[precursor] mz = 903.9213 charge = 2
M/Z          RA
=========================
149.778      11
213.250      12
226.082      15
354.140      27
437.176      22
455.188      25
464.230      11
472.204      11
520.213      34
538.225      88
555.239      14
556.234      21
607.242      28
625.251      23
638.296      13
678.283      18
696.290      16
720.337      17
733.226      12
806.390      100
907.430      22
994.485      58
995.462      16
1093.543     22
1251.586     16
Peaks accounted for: y4 464.23, y6 +SS 638.30, y8 +PA 806.39, y9 +T 907.43, y10 +S 994.49, y11 +V 1093.54, y13 +SA 1251.59, b2 +(pyro)-QN 226.08, b3 +Q 354.14, b4 +T 455.19, b5 +T 556.23, b4-H2O 437.18, b5-H2O 538.23, b6-H2O 625.25, b7-H2O 696.29, int. PASSE 472.20
Peptide: (pyro)-QNQTTSAVSTPASSETSK (prob. 0.99)
Calculated monoisotopic mass: 1805.8279 Da
Error: +0.1 ppm
Share of listed intensity explained: 75%
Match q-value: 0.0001
Protein: E3 SUMO-protein ligase RanBP2 (RANBP2, P49792)
Organism: Homo sapiens
Observed mass: 1805.828 Da

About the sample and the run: Sample: Homo sapiens. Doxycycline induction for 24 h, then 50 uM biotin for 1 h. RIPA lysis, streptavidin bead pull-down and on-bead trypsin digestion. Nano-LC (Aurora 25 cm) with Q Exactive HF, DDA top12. The peptides result from digestion with trypsin. Measured on Q Exactive HF. Fragment peaks have been charge-reduced to 1+ wherever their charge could be determined.